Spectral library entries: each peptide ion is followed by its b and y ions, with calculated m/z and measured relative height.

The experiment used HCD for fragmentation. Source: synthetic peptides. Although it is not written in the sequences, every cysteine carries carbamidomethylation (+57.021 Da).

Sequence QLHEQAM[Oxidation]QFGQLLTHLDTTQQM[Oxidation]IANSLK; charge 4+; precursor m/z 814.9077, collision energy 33
147.113=436 <y1> / 242.150=245 <b2> / 260.197=233 <y2> / 347.229=315 <y3> / 354.177=310 <b6++> /
379.209=273 <b3> / 427.695=411 <b7++> / 461.272=471 <y4> / 491.724=296 <b8++> / 532.309=999 <y5> /
636.310=203 <b5> / 645.393=962 <y6> / 707.347=559 <b6> / 792.428=659 <y7> / 808.409=345 <y14++> /
854.383=867 <b7> / 920.487=519 <y8> / 972.017=268 <y17++> / 982.441=540 <b8> / 1003.991=259 <b17++> /
1064.557=257 <y19++>

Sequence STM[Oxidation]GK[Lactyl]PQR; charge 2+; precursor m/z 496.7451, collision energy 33
175.119=349 <y1> / 400.230=999 <y3> / 657.368=798 <y5> / 804.403=293 <y6>

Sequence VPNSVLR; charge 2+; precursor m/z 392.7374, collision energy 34
175.119=638 <y1> / 197.128=15 <b2> / 237.655=9 <y4++> / 288.203=9 <y2> / 311.171=185 <b3> /
387.271=10 <y3> / 474.303=999 <y4>

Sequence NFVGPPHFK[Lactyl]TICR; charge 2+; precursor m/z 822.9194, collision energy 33
175.119=345 <y1> / 262.119=999 <b2> / 361.187=292 <b3> / 418.208=42 <b4> / 642.830=362 <y10++> /
1033.525=195 <y7> / 1284.652=231 <y10>

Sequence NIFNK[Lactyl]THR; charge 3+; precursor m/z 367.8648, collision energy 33
156.593=44 <y2++> / 175.119=999 <y1> / 207.116=33 <y3++> / 228.134=43 <b2> / 307.174=225 <y4++> /
312.178=458 <y2> / 364.196=304 <y5++> / 413.226=921 <y3> / 437.730=137 <y6++> / 494.272=26 <y7++> /
613.342=688 <y4> / 727.385=668 <y5> / 874.453=83 <y6>

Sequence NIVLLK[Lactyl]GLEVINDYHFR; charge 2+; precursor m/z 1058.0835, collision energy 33
175.119=168 <y1> / 228.134=739 <b2> / 322.187=124 <y2> / 327.203=968 <b3> / 440.287=453 <b4> /
459.246=105 <y3> / 553.371=83 <b5> / 622.310=510 <y4> / 737.337=47 <y5> / 753.487=36 <b6> /
810.508=38 <b7> / 851.379=220 <y6> / 964.464=235 <y7> / 1063.532=254 <y8> / 1192.575=396 <y9> /
1305.659=155 <y10> / 1362.680=999 <y11> / 1562.796=545 <y12> / 1675.880=280 <y13> / 1788.964=132 <y14> /
1888.033=49 <y15>

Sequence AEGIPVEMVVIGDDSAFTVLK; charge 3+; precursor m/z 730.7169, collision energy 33
147.113=771 <y1> / 201.087=473 <b2> / 258.108=983 <b3> / 260.197=478 <y2> / 371.193=326 <b4> /
460.313=200 <y4> / 607.381=201 <y5> / 765.451=182 <y7> / 827.397=180 <b8> / 880.477=220 <y8> /
926.465=250 <b9> / 1052.526=999 <y10> / 1165.610=356 <y11>